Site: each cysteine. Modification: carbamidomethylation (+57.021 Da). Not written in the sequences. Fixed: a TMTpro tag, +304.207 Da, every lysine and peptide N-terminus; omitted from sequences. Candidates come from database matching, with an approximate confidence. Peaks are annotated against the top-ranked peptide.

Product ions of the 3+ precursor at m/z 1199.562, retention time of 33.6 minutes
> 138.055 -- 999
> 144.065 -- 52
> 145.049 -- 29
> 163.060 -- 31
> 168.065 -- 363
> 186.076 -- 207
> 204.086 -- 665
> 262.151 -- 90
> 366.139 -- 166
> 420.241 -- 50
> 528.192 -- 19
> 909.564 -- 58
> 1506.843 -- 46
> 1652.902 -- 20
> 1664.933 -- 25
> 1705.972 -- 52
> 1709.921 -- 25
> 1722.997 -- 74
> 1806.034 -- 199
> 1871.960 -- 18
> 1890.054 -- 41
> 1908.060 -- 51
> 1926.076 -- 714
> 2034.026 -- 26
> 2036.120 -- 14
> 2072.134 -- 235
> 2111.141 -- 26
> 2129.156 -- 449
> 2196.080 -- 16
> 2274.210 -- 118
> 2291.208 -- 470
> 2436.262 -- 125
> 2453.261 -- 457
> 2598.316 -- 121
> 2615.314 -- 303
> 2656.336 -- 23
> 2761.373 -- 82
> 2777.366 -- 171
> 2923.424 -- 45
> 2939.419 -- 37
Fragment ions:
138.055	HexNAc fragment
144.065	HexNAc fragment
168.065	HexNAc-2H2O
186.076	HexNAc-H2O
204.086	HexNAc
262.151	y(2)
366.139	HexHexNAc
420.241	b(1)
528.192	Hex2HexNAc
909.564	b(3)
1722.997	Y0
1926.076	Y1
2072.134	Y1+Fuc
2129.156	Y2
2291.208	Y3
2453.261	Y4
2615.314	Y5
Possible sequences:
1. DGKPLLNDSR carrying about 1874 Da of N-glycan of unsettled composition (0.90)
Precursor neutral mass: 3595.664 Da

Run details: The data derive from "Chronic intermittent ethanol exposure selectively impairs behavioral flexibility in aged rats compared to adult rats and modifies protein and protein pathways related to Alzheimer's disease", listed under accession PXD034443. Sample origin: Rattus norvegicus. The sample: material: hippocampus; time: aged (70 weeks old at start); tmt mix: ethanol gavage and water gavage rats; fraction: 23. Proteolysis was carried out with trypsin. Source instrument: Q Exactive HF.